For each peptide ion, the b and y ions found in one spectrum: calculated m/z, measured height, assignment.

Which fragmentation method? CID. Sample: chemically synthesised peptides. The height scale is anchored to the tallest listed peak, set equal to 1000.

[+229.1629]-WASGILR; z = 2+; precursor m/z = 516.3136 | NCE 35
1. {175.119, 260} [y1]
2. {288.203, 20} [y2]
3. {401.287, 10} [y3]
4. {416.250, 570} [b1]
5. {458.309, 50} [y4]
6. {487.287, 380} [b2]
7. {545.341, 130} [y5]
8. {574.319, 80} [b3]
9. {616.378, 450} [y6]
10. {631.340, 410} [b4]
11. {744.424, 1000} [b5]
12. {857.508, 590} [b6]

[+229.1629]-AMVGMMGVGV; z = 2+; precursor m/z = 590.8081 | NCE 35
1. {301.207, 105} [b1]
2. {331.198, 158} [y4]
3. {432.248, 53} [b2]
4. {462.238, 211} [y5]
5. {650.300, 105} [y7]
6. {719.378, 369} [b5]
7. {850.419, 369} [b6]
8. {907.440, 1000} [b7]
9. {1006.509, 263} [b8]
10. {1063.530, 105} [b9]

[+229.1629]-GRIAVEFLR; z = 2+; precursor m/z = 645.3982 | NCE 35
1. {287.192, 40} [b1]
2. {288.203, 50} [y2]
3. {314.211, 20} [b4++]
4. {363.745, 20} [b5++]
5. {428.266, 170} [b6++]
6. {435.271, 920} [y3]
7. {443.293, 210} [b2]
8. {502.306, 350} [y8++]
9. {556.377, 50} [b3]
10. {558.342, 550} [b8++]
11. {564.314, 60} [y4]
12. {627.414, 260} [b4]
13. {663.382, 40} [y5]
14. {726.482, 130} [b5]
15. {734.420, 150} [y6]
16. {847.504, 430} [y7]
17. {855.525, 1000} [b6]
18. {1002.593, 210} [b7]
19. {1003.605, 80} [y8]
20. {1115.677, 710} [b8]

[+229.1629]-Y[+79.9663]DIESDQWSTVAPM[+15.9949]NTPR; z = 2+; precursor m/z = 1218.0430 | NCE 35
1. {373.219, 20} [y3]
2. {473.200, 80} [b1]
3. {487.262, 40} [y4]
4. {501.755, 20} [y9++]
5. {545.271, 20} [y10++]
6. {588.227, 370} [b2]
7. {634.298, 20} [y5]
8. {638.311, 20} [y11++]
9. {701.311, 100} [b3]
10. {702.340, 40} [y12++]
11. {731.350, 500} [y6]
12. {759.854, 10} [y13++]
13. {802.388, 510} [y7]
14. {803.370, 140} [y14++]
15. {830.353, 280} [b4]
16. {867.891, 40} [y15++]
17. {901.456, 90} [y8]
18. {917.385, 40} [b5]
19. {924.433, 20} [y16++]
20. {1002.504, 150} [y9]
21. {1032.412, 1000} [b6]
22. {1089.536, 200} [y10]
23. {1160.471, 600} [b7]
24. {1275.615, 130} [y11]
25. {1346.550, 240} [b8]
26. {1403.674, 400} [y12]
27. {1433.582, 30} [b9]
28. {1518.701, 60} [y13]
29. {1534.630, 10} [b10]
30. {1605.733, 180} [y14]
31. {1633.698, 130} [b11]
32. {1704.736, 620} [b12]
33. {1734.775, 60} [y15]
34. {1801.788, 10} [b13]
35. {1847.859, 160} [y16]
36. {1948.824, 20} [b14]
37. {1962.886, 20} [y17]

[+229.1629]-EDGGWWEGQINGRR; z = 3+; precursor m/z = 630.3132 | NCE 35
1. {251.646, 10} [y4++]
2. {308.188, 20} [y5++]
3. {331.220, 30} [y2]
4. {359.213, 60} [b1]
5. {372.217, 20} [y6++]
6. {388.242, 40} [y3]
7. {400.728, 450} [y7++]
8. {465.249, 30} [y8++]
9. {474.240, 360} [b2]
10. {502.284, 50} [y4]
11. {531.261, 40} [b3]
12. {558.289, 60} [y9++]
13. {588.283, 180} [b4]
14. {615.369, 300} [y5]
15. {651.329, 30} [y10++]
16. {679.839, 30} [y11++]
17. {708.350, 1000} [y12++]
18. {743.427, 30} [y6]
19. {765.863, 130} [y13++]
20. {774.362, 540} [b5]
21. {800.449, 60} [y7]
22. {857.910, 270} [b13++]
23. {929.491, 20} [y8]
24. {960.441, 200} [b6]
25. {1089.484, 170} [b7]
26. {1146.505, 20} [b8]
27. {1274.564, 30} [b9]
28. {1387.648, 10} [b10]

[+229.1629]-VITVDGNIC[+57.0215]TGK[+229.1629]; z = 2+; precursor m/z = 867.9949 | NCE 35
1. {329.239, 240} [b1]
2. {376.276, 70} [y1]
3. {433.297, 90} [y2]
4. {442.323, 230} [b2]
5. {534.345, 110} [y3]
6. {543.370, 210} [b3]
7. {642.439, 150} [b4]
8. {694.376, 250} [y4]
9. {757.466, 1000} [b5]
10. {807.460, 90} [y5]
11. {814.487, 60} [b6]
12. {921.503, 50} [y6]
13. {928.530, 110} [b7]
14. {978.524, 990} [y7]
15. {1041.614, 130} [b8]
16. {1093.551, 350} [y8]
17. {1192.619, 150} [y9]
18. {1201.645, 40} [b9]
19. {1293.667, 270} [y10]
20. {1302.693, 30} [b10]
21. {1359.714, 30} [b11]
22. {1406.751, 230} [y11]

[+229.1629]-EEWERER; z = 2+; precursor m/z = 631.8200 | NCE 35
1. {304.162, 345} [y2]
2. {359.213, 310} [b1]
3. {388.196, 69} [y5++]
4. {452.717, 172} [y6++]
5. {460.263, 414} [y3]
6. {480.243, 138} [b5++]
7. {488.255, 552} [b2]
8. {544.764, 448} [b6++]
9. {589.305, 172} [y4]
10. {674.335, 138} [b3]
11. {775.385, 345} [y5]
12. {803.377, 621} [b4]
13. {904.427, 207} [y6]
14. {959.478, 138} [b5]
15. {1088.521, 1000} [b6]

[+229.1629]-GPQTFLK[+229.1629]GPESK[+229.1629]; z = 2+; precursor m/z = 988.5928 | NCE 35
1. {287.192, 20} [b1]
2. {376.276, 120} [y1]
3. {463.308, 300} [y2]
4. {512.303, 90} [b3]
5. {552.345, 40} [y6++]
6. {592.350, 20} [y3]
7. {608.887, 30} [y7++]
8. {613.351, 150} [b4]
9. {615.884, 80} [b7++]
10. {644.395, 60} [b8++]
11. {682.421, 50} [y8++]
12. {689.403, 290} [y4]
13. {692.921, 20} [b9++]
14. {732.945, 150} [y9++]
15. {746.425, 1000} [y5]
16. {757.443, 300} [b10++]
17. {760.419, 250} [b5]
18. {800.959, 110} [b11++]
19. {845.501, 510} [y11++]
20. {873.503, 410} [b6]
21. {1103.682, 460} [y6]
22. {1216.767, 310} [y7]
23. {1230.761, 810} [b7]
24. {1287.782, 270} [b8]
25. {1363.835, 210} [y8]
26. {1384.835, 10} [b9]
27. {1464.883, 180} [y9]
28. {1513.878, 290} [b10]
29. {1592.941, 20} [y10]
30. {1600.910, 140} [b11]
31. {1689.994, 130} [y11]

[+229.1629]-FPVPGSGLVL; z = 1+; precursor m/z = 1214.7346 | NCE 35
1. {377.239, 120} [b1]
2. {474.291, 70} [b2]
3. {545.329, 130} [y6]
4. {573.360, 600} [b3]
5. {642.382, 540} [y7]
6. {727.434, 60} [b5]
7. {741.451, 20} [y8]
8. {814.466, 140} [b6]
9. {838.503, 500} [y9]
10. {871.488, 120} [b7]
11. {984.572, 540} [b8]
12. {1083.640, 1000} [b9]

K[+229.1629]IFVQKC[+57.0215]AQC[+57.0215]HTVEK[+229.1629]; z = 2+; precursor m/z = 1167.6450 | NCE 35
1. {376.276, 750} [y1]
2. {471.349, 40} [b2]
3. {505.318, 760} [y2]
4. {601.313, 40} [y8++]
5. {602.857, 30} [b8++]
6. {604.387, 40} [y3]
7. {618.418, 20} [b3]
8. {681.329, 20} [y9++]
9. {705.434, 30} [y4]
10. {717.486, 240} [b4]
11. {745.376, 1000} [y10++]
12. {746.902, 510} [b10++]
13. {809.406, 30} [y11++]
14. {815.431, 10} [b11++]
15. {845.545, 170} [b5]
16. {858.940, 870} [y12++]
17. {865.955, 40} [b12++]
18. {915.489, 40} [b13++]
19. {932.474, 20} [y13++]
20. {980.011, 150} [b14++]
21. {989.016, 800} [y14++]
22. {1002.524, 160} [y6]
23. {1130.583, 210} [y7]
24. {1133.670, 30} [b7]
25. {1201.620, 60} [y8]
26. {1204.707, 20} [b8]
27. {1332.766, 10} [b9]
28. {1361.650, 20} [y9]
29. {1489.745, 60} [y10]
30. {1492.797, 30} [b10]
31. {1617.804, 20} [y11]
32. {1716.872, 20} [y12]
33. {1730.903, 60} [b12]
34. {1829.972, 330} [b13]
35. {1863.941, 20} [y13]
36. {1959.014, 360} [b14]
37. {1977.025, 100} [y14]

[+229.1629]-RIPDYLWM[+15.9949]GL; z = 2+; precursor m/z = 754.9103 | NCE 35
1. {336.159, 70} [y3]
2. {386.271, 110} [b1]
3. {437.753, 30} [b5++]
4. {494.295, 70} [b6++]
5. {499.355, 100} [b2]
6. {522.238, 110} [y4]
7. {587.335, 420} [b7++]
8. {596.408, 30} [b3]
9. {635.322, 60} [y5]
10. {660.852, 600} [b8++]
11. {689.363, 1000} [b9++]
12. {711.435, 760} [b4]
13. {798.385, 180} [y6]
14. {874.498, 130} [b5]
15. {987.582, 190} [b6]
16. {1010.465, 70} [y8]
17. {1123.549, 30} [y9]
18. {1173.662, 140} [b7]